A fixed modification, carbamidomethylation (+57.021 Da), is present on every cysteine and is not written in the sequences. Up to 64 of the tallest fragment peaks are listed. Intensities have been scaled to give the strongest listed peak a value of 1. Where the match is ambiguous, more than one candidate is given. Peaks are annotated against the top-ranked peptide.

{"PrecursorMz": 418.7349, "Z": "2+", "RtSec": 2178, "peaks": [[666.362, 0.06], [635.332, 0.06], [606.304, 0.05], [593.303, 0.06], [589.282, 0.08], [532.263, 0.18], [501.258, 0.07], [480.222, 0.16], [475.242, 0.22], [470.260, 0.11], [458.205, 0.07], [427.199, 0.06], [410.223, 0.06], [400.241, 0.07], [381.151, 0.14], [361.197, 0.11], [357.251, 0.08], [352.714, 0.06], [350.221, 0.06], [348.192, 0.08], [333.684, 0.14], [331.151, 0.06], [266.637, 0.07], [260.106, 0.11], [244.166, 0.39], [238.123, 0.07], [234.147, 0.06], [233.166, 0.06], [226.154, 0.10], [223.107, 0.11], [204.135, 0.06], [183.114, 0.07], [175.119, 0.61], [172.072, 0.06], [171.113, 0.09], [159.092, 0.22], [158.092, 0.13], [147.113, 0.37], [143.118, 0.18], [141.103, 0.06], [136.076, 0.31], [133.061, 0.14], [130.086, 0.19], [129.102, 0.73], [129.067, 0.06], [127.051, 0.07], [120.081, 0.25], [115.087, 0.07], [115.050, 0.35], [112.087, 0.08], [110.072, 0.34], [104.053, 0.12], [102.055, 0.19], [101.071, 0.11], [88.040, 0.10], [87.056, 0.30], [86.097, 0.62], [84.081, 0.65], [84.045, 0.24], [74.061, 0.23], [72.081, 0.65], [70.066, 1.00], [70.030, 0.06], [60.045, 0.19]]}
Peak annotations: [(147.11, "y1 +K"), (244.17, "y2 +P"), (357.25, "y3 +L"), (381.15, "b3 +DQH"), (480.22, "b4 +V"), (593.30, "b5 +L"), (129.10, "y1-18"), (130.09, "y1-17"), (226.15, "y2-18"), (352.71, "y6-17^2"), (88.04, "a1"), (410.22, "prec-17^2"), (350.22, "internal-HVL"), (70.07, "immonium P"), (72.08, "immonium V"), (84.05, "immonium Q-17"), (84.08, "immonium K-17"), (86.10, "immonium L/I"), (101.07, "immonium Q"), (110.07, "immonium H")]
Proposed peptide: DQHVLPK
How sure: 95%
Formula: C37H61N11O11
Monoisotopic mass: 835.4552 Da
Precursor error: +0.1 ppm
Order not fixed by the main ion series: D1-H3

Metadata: Derived from Homo sapiens. Sample details: material: anti-Flag immunoprecipitate from whole-cell lysate; extract: Flag affinity pull-down, SDS-PAGE gel bands. Digestion of the proteins employed trypsin. Instrument = Q Exactive HF; fragmentation = HCD.